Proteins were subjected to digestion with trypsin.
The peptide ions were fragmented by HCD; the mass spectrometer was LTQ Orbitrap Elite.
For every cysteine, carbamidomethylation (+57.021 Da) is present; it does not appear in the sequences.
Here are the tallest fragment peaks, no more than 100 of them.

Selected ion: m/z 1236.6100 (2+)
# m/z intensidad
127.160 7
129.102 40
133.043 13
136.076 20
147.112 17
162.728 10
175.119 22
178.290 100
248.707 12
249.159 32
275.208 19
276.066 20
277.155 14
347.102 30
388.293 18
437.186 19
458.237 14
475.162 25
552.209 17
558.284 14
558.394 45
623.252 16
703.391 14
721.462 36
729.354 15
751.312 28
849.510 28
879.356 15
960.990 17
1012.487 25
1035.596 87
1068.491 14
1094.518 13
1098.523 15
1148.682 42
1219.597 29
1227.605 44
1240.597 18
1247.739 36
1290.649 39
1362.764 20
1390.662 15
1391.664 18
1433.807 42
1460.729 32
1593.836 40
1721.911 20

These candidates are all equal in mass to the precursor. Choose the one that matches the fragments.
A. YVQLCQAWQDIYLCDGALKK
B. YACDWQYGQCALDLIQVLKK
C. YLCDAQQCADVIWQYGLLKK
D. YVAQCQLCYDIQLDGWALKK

Candidate C: YLCDAQQCADVIWQYGLLKK. Matching the b and y ions to the spectrum gives 3 for A, 3 for B, 21 for C and 3 for D.

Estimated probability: 99%
Peak annotations: {"y1": 147.112, "y2": 275.208, "y3": 388.293, "y5": 558.394, "y6": 721.462, "y7": 849.510, "y8": 1035.596, "y9": 1148.682, "y10": 1247.739, "y11": 1362.764, "y12": 1433.807, "y13": 1593.836, "y14": 1721.911, "y16^2+": 960.990, "y18^2+": 1098.523, "b2": 277.155, "b3": 437.186, "b4": 552.209, "b5": 623.252, "b6": 751.312, "b7": 879.356, "y1-18": 129.102, "a2": 249.159, "precursor-18^2+": 1227.605, "int(CD)": 276.066, "int(CDA)": 347.102, "int(CDAQ)": 475.162, "C(cam) immonium": 133.043, "Y immonium": 136.076}